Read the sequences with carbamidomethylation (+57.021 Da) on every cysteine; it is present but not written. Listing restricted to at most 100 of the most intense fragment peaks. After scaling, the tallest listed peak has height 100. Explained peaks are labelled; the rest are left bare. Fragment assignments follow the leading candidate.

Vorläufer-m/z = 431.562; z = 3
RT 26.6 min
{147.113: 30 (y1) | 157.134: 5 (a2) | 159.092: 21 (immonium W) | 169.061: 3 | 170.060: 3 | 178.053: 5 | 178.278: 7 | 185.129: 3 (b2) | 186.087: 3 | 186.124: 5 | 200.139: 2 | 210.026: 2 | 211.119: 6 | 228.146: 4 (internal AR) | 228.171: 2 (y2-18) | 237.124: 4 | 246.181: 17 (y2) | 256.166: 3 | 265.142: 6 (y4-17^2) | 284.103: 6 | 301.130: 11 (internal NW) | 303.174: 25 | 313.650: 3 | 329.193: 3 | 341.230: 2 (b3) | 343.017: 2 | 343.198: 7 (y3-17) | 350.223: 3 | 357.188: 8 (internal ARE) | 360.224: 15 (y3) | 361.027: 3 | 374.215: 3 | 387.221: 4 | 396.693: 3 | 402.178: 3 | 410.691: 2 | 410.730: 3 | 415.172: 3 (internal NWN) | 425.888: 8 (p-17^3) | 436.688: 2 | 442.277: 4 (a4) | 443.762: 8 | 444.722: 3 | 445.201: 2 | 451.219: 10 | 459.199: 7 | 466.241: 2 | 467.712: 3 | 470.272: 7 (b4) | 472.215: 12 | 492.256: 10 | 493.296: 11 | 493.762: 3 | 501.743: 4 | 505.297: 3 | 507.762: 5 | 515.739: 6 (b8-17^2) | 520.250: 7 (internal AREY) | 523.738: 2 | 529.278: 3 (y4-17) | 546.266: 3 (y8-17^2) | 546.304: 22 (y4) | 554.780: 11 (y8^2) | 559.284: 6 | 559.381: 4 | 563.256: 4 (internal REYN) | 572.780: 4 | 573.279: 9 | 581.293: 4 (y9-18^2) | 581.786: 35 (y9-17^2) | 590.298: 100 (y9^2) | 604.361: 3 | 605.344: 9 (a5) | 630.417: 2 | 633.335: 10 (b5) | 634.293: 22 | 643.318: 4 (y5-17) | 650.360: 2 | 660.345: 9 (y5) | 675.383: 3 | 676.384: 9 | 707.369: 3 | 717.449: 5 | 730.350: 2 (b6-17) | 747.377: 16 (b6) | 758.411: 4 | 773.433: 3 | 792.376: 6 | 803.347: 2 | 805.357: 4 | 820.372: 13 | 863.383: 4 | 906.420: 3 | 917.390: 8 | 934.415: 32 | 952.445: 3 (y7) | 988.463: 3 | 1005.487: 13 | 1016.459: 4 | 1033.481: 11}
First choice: IAREYNWNVK
How sure: confident
Modifications: none
Chemical formula: C59H89N17O16
Calculated mass: 1291.6673 Da
Matched intensity: 51%
Bond coverage: 9 of 9
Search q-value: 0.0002
Measured neutral mass: 1291.664 Da

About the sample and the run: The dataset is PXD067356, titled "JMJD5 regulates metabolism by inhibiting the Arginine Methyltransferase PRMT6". The study's record names Homo sapiens and Mus musculus. Recorded for this sample: genotype: JMJD5 wild type. Protease used: trypsin. MS/MS on Orbitrap Fusion Lumos, fragmentation by HCD.